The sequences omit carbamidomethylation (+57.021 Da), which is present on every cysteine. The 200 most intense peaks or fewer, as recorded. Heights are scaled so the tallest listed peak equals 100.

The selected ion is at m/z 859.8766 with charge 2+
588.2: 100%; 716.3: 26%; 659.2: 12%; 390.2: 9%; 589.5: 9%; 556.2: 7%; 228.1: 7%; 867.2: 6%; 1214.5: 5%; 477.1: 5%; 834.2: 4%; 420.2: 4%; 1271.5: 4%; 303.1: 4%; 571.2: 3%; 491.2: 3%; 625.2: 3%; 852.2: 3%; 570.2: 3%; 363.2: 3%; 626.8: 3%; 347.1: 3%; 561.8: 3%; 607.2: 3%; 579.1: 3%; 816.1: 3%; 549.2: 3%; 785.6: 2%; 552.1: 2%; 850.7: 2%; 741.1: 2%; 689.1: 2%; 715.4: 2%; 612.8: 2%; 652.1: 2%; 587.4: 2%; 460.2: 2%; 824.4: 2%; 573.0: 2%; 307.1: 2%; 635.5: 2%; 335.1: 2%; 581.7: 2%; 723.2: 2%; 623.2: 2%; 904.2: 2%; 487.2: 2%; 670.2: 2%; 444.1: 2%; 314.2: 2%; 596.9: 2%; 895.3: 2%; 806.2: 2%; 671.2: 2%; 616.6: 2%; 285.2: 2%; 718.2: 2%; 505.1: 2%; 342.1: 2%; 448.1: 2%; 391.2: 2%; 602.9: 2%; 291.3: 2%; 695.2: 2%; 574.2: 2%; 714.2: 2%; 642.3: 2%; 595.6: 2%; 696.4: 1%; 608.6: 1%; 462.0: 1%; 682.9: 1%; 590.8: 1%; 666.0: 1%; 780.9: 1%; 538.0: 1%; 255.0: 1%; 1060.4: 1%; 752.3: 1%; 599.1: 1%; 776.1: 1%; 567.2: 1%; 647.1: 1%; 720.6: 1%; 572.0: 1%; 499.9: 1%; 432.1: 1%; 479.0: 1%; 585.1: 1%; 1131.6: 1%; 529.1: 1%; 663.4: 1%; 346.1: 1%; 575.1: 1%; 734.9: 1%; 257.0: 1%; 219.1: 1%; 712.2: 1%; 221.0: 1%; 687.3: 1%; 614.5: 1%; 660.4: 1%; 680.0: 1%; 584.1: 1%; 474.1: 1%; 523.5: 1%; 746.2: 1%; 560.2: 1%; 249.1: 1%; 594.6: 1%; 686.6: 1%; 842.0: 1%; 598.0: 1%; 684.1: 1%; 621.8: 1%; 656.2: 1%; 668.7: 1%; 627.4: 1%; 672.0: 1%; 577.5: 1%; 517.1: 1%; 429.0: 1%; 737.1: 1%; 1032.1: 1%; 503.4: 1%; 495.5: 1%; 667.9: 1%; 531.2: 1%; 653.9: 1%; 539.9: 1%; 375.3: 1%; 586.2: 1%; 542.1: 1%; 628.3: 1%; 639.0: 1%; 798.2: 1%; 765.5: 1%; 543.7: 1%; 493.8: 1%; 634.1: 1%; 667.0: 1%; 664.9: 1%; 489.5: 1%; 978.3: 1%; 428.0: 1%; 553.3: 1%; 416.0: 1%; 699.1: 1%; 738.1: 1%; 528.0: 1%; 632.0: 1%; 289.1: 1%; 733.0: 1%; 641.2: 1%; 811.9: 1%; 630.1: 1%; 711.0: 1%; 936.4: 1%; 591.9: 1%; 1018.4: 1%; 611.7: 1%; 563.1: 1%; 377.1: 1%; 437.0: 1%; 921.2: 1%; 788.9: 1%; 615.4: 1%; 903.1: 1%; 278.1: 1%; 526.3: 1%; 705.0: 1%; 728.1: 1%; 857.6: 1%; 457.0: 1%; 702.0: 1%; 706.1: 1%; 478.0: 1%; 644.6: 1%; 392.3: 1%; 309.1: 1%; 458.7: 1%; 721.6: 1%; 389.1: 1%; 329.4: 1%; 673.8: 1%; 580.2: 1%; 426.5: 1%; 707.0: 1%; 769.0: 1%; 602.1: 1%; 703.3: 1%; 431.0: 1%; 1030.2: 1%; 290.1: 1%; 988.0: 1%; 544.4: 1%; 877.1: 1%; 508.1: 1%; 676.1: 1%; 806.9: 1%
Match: [Acetyl]-ANGGGGGGGSSGGGGGGGGSSLR
Confidence: 90%
Monoisotopic mass: 1717.7364 Da
Precursor mass error: +1.3 ppm
Matched intensity: 3%
Backbone bonds with an ion: 2 of 22
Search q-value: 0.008
Protein match: Calcium-activated potassium channel subunit alpha-1 (KCNMA1, Q12791)
Protein's organism: Homo sapiens
Observed mass: 1717.739 Da
Fragment assignments: 228.1 b2, 570.2 b8, 552.1 b8-H2O

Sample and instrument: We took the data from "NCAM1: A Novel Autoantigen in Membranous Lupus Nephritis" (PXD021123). Species sampled: Homo sapiens. Protease: trypsin. The instrument used was Orbitrap Fusion Lumos. Fragment m/z values are accurate only to about 0.5.